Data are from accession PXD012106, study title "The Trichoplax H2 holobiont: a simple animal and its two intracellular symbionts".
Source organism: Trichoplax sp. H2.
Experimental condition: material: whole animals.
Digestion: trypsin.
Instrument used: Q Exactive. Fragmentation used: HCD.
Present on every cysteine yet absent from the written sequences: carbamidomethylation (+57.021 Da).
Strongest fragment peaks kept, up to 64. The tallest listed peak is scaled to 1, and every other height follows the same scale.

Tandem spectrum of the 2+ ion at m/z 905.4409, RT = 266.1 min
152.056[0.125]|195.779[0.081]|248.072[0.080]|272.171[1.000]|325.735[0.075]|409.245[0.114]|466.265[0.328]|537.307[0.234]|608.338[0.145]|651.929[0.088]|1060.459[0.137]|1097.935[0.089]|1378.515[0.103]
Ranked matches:
- [Gln->pyro-Glu]-QALLGAAAAGGNVGDSSDPR [probable, 90%]
Modifications: cyclisation to pyroglutamate on the N-terminus
Molecular formula: C74H120N24O29
Error: +1.1 ppm
Matched intensity: 75%
Backbone bonds with an ion: 6 of 19
Observed mass: 1808.867 Da
Order not shown by the fragments: Q1-L4, G10-D18, P19-R20
Fragment matches:
272.171,y2
1060.459,y11
409.245,b4
466.265,b5
537.307,b6
608.338,b7